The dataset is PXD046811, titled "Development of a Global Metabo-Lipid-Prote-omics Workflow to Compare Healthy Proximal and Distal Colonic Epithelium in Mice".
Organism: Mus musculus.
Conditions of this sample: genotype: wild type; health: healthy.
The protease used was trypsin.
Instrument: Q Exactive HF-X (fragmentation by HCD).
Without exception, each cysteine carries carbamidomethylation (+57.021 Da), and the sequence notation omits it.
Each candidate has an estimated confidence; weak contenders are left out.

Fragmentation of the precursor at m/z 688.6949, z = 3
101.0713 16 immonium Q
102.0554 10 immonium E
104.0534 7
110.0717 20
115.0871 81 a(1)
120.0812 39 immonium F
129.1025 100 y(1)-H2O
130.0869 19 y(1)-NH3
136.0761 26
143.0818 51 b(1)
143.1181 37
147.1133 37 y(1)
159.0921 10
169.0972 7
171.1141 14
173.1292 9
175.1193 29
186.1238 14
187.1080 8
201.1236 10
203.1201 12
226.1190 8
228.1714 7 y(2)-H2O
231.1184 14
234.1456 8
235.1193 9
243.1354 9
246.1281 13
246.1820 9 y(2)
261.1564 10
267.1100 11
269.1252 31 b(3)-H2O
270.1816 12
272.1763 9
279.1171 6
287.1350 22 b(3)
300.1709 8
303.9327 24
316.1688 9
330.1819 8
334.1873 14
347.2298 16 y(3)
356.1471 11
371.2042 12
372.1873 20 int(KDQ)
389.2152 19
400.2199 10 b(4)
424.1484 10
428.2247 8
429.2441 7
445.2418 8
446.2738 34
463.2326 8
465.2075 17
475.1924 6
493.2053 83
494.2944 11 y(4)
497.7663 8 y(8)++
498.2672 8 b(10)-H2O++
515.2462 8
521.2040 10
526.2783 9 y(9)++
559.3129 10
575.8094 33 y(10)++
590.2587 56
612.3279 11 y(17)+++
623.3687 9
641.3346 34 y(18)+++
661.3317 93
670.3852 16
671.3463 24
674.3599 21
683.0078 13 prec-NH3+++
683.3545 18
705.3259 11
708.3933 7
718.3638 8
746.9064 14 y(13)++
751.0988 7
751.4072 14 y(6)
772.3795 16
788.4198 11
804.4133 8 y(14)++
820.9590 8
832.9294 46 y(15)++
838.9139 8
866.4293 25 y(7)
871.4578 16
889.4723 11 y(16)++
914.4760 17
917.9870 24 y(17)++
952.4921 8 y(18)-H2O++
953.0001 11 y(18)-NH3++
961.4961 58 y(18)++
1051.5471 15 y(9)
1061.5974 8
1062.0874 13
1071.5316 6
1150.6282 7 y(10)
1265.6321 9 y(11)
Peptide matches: {"(+43.01)-VSGLGDKVDVGKDQEFTVK": "highly likely"}
Molecular formula: C89H146N24O32
Precursor mass error: +4.5 ppm
Explained intensity: 46%
Organism: Mus musculus